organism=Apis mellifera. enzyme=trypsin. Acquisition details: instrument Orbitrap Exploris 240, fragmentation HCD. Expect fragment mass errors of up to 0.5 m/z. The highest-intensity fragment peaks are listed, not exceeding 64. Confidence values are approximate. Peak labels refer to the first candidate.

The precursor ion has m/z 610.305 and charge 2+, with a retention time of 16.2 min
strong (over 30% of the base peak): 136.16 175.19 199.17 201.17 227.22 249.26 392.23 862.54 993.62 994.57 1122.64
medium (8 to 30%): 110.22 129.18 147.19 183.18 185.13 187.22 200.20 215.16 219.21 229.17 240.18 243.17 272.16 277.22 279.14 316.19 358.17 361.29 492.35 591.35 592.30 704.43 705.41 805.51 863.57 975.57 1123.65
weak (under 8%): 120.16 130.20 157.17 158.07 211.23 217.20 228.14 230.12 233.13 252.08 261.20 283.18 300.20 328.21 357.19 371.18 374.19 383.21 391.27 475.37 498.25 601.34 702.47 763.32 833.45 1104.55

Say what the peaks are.
| m/z | ion |
|---|---|
| 227.22 | b2 |
| 199.17 | a2 |
| 993.62 | y9 |
| 862.54 | y8 |
| 175.19 | y1 |
| 994.57 | y9 isotope |
| 1122.64 | y10 |
| 591.35 | y5 |
| 492.35 | y4 |
| 704.43 | y6 |
| 1123.65 | y10 isotope |
| 863.57 | y8 isotope |
| 805.51 | y7 |
| 975.57 | y9-H2O |
| 705.41 | y6 isotope |
| 358.17 | b3 |
| 391.27 | y3 |
| 475.37 | y4-NH3 |
| 157.17 | y1-H2O |
| 1104.55 | y10-H2O |
| 374.19 | y3-NH3 |
| 498.25 | b5-H2O |

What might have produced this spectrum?
PEMGTIVTSER
Chance of being right: 99%

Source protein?
Microsomal triglyceride transfer protein large subunit (551250, A0A7M7R9P8), residues 253 to 263.

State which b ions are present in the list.
b2 and b3.

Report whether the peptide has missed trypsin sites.
No.

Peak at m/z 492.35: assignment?
Ion: y4. m/z: 492.35. Corresponds to the last 4 residues (TSER), charge 1+.